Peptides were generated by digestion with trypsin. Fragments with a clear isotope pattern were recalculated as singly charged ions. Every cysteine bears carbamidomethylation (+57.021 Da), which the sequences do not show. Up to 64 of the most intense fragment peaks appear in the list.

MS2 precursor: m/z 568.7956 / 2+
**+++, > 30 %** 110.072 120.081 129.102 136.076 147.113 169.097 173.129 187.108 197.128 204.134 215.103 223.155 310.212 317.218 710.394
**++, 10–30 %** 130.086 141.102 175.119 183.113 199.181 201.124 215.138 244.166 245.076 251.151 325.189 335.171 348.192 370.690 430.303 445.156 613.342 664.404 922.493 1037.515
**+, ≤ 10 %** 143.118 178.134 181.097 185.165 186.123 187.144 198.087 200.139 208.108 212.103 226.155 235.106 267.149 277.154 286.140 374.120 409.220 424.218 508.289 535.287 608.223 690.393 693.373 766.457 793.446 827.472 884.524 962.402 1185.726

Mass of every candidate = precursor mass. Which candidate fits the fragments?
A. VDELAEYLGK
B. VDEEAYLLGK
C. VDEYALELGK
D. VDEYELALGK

Answer: B
Looking at matched b and y ions, we get 7 for A, 9 for B, 7 for C and 7 for D.

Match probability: 0.99
Identified fragments: 129.102 (y1-H2O), 130.086 (y1-NH3), 136.076 (imm. Y), 147.113 (y1), 186.123 (y2-H2O), 187.108 (a2), 204.134 (y2), 215.103 (b2), 317.218 (y3), 348.192 (int. AYL), 374.120 (int. DEE), 430.303 (y4), 445.156 (int. DEEA), 664.404 (y6), 793.446 (y7), 922.493 (y8), 1037.515 (y9)